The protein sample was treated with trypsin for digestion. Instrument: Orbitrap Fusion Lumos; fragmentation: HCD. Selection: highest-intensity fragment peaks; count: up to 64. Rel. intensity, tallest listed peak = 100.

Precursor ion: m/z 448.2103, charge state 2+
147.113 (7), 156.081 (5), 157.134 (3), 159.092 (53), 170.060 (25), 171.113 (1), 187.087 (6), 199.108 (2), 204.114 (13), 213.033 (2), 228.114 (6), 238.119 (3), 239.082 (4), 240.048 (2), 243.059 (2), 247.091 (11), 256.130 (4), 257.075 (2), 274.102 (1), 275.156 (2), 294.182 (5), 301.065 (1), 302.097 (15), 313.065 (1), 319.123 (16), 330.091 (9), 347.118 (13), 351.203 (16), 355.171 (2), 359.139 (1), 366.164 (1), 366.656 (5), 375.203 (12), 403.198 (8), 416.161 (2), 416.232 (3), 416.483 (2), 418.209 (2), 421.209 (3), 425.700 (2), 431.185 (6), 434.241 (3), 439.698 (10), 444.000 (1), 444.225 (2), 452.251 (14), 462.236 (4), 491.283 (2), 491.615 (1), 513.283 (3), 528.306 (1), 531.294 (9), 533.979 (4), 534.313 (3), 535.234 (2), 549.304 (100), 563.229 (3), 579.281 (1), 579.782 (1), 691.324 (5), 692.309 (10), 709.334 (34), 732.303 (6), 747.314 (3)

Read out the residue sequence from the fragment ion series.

Precursor: m/z 448.2103; charge: 2+; neutral mass: 894.406 Da.

y ions, from the C-terminus, starting at water plus a proton (19.018):
y1 147.113: +128.095 = K
y2 294.182: +147.069 = F
y3 351.203: +57.021 = G
y4 452.251: +101.048 = T
y5 549.304: +97.053 = P
y6 709.334: +160.030 = C(+57.02)
Subtract the last y ion from the whole peptide (MH+): 186.08 = W

WC(+57.02)PTGFK, calculated mass 894.406 Da, is the peptide that was matched.

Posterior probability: 0.99
Marked peaks:
549.304  y5
159.092  imm. W
709.334  y6
319.123  a2
351.203  y3
452.251  y4
347.118  b2
439.698  p-NH3++
692.309  y6-NH3
531.294  y5-H2O
403.198  internal-PTGF
147.113  y1
294.182  y2
691.324  y6-H2O
256.130  internal-PTG
238.119  internal-PTG-H2O
434.241  y4-H2O
275.156  y5++
199.108  internal-PT
416.161  internal-C(+57.02)PTG
355.171  y6++
359.139  internal-C(+57.02)PT
171.113  internal-PT-CO